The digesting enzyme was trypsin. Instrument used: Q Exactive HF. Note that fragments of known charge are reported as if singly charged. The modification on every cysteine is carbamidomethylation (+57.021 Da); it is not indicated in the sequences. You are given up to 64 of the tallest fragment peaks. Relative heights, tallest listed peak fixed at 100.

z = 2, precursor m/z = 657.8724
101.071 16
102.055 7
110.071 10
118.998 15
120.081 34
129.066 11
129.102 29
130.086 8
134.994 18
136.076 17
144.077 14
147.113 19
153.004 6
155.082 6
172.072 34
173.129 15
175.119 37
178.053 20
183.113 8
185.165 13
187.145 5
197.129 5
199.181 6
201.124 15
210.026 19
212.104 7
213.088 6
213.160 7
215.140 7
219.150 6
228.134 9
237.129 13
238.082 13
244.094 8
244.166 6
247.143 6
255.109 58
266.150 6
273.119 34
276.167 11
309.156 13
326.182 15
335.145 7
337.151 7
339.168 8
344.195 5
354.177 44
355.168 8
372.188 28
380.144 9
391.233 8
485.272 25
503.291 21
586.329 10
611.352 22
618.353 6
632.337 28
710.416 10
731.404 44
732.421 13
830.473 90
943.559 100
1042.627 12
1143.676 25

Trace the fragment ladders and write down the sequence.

With a charge of 2+, the precursor at m/z 657.8724 amounts to 1313.730 Da as a neutral molecule.

y series, read from the C-terminus, beginning at water plus a proton (19.018):
y1 175.119: +156.101 = R
y2 276.167: +101.048 = T
y4 503.291: +227.124 = a gap that fits A + R, or L/I + N, or Q + V (order open)
y5 632.337: +129.046 = E
y6 731.404: +99.067 = V
y7 830.473: +99.069 = V
y8 943.559: +113.086 = L/I
y9 1042.627: +99.068 = V
y10 1143.676: +101.049 = T
Step from the final y ion to the whole peptide (MH+): 171.06 = a gap that fits G + N (order open)

From the N-terminus, the b series, with one proton (1.007) as its origin:
b(n) 172.072: +171.065 = a gap that fits G + N (order open)
b(n) 273.119: +101.047 = T
b(n) 372.188: +99.069 = V
b(n) 485.272: +113.084 = L/I

Sequence with mass gaps: (171.065 Da)TVLVVE(227.124 Da)TR. Leu and Ile weigh the same, so both are written L.

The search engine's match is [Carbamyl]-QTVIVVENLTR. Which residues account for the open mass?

- [Carbamyl]-Q: calculated 171.064, observed 171.065
- NL: calculated 227.127, observed 227.124
Its calculated mass is 1313.730 Da, and the precursor gives 1313.730.

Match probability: 90%
Explained peaks: 175.119 = y(1); 276.167 = y(2); 503.291 = y(4); 632.337 = y(5); 731.404 = y(6); 830.473 = y(7); 943.559 = y(8); 1042.627 = y(9); 1143.676 = y(10); 172.072 = b(1); 273.119 = b(2); 372.188 = b(3); 485.272 = b(4); 255.109 = b(2)-H2O; 354.177 = b(3)-H2O; 144.077 = a(1); 344.195 = a(3); 173.129 = internal-TV-CO; 183.113 = internal-TV-H2O; 185.165 = internal-VI-CO; 187.145 = internal-LT-CO; 197.129 = internal-LT-H2O; 201.124 = internal-TV; 213.160 = internal-VI; 215.140 = internal-LT; 228.134 = internal-NL; 244.094 = internal-EN; 101.071 = imm Q; 102.055 = imm E